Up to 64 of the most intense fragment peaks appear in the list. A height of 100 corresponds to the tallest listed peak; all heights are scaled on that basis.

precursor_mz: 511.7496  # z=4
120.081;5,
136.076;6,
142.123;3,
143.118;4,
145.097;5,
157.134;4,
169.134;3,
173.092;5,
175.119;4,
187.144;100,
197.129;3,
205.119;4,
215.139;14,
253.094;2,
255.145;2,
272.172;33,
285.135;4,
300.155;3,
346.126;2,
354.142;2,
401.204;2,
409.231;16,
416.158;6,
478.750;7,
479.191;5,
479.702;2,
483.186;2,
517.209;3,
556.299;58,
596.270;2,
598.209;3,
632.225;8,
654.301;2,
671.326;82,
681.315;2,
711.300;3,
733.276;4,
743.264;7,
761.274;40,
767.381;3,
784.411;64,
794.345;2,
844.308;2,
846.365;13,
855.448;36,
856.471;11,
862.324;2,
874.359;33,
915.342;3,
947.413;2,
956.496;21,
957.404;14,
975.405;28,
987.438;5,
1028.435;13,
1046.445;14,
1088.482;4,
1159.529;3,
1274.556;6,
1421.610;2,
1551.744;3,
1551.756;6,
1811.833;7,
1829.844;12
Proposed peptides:
- TLYDHTDEITALDFHPR (99%)
Elemental formula: C91H134N24O30; Calculated monoisotopic mass: 2042.9698 Da; Precursor error: -0.2 ppm; Share of listed intensity explained: 75%; Bonds covered: 12 of 16; Order taken from the database: T1-L2, Y3-D4, H5-D7
Annotation:
175.119 y1
272.172 y2
409.231 y3
205.119 y3++
556.299 y4
671.326 y5
784.411 y6
855.448 y7
956.496 y8
478.750 y8++
1551.756 y13
1829.844 y15
215.139 b2
846.365 b7
975.405 b8
1088.482 b9
255.145 y2-NH3
654.301 y5-NH3
767.381 y6-NH3
1811.833 y15-H2O
197.129 b2-H2O
957.404 b8-H2O
187.144 a2
947.413 a8
145.097 TA-CO internal
173.092 TA internal
253.094 DH internal
285.135 FH internal
300.155 ALD internal
346.126 TDE internal
354.142 DHT internal
401.204 TALD internal
416.158 YDH internal
483.186 HTDE internal
120.081 imm. F
136.076 imm. Y

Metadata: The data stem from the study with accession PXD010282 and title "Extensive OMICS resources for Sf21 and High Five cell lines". Species listed for the study: Spodoptera frugiperda and Trichoplusia ni. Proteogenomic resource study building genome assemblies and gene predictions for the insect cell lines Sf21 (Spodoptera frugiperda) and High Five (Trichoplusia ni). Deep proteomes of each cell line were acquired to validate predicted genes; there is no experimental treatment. Experimental condition: strain: High Five; material: cells; extract: tryptic peptides, high pH reversed-phase prefractionated; method: MaxQuant Andromeda peak list, HCD FTMS. Digestion protease: trypsin. Multiply charged fragments may be listed at their singly charged m/z, since the data were charge-deconvoluted.